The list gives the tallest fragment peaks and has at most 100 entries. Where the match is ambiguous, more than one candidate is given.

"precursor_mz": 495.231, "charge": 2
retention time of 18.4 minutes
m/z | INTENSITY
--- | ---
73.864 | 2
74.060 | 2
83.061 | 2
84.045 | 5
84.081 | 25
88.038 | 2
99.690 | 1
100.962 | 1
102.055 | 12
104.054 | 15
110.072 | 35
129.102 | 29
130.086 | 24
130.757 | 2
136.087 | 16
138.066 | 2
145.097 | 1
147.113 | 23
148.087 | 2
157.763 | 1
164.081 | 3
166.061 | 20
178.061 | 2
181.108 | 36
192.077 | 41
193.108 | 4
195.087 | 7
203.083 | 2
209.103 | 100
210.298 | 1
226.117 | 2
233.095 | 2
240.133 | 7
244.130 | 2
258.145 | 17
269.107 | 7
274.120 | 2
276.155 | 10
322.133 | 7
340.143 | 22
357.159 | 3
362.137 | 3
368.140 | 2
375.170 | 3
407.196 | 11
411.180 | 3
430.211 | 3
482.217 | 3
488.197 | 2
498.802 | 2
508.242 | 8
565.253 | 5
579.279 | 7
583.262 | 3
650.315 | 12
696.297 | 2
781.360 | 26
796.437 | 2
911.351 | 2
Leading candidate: AHMAATMEK
Reliability: high
PTMs: none
Molecular formula: C40H68N12O13S2
Monoisotopic mass: 988.4470 Da
From protein: Transmembrane protein 100 (TMEM100, Q9NV29)
Order taken from the database: A1-H2
Fragment annotation: y1 +K = 147.113 | y2 +E = 276.155 | y3 +M = 407.196 | y4 +T = 508.242 | y5 +A = 579.279 | y6 +A = 650.315 | y7 +M = 781.360 | b2 +AH = 209.103 | b3 +M = 340.143 | b4 +A = 411.180 | b5 +A = 482.217 | b6 +T = 583.262 | y1-H2O = 129.102 | y1-NH3 = 130.086 | y2-H2O = 258.145 | b3-H2O = 322.133 | b6-H2O = 565.253 | b7-H2O = 696.297 | a2 = 181.108 | int(MA) = 203.083 | int(AAT-H2O) = 226.117 | int(TM) = 233.095 | int(AAT) = 244.130 | int(HM) = 269.107 | int(MAA) = 274.120 | int(TME) = 362.137 | int(MAAT) = 375.170 | imm T = 74.060 | imm E-H2O = 84.045 | imm K-NH3 = 84.081 | imm E = 102.055 | imm M = 104.054 | imm H = 110.072

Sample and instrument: This one is from Homo sapiens. Digestion enzyme: trypsin. Fragmented using HCD.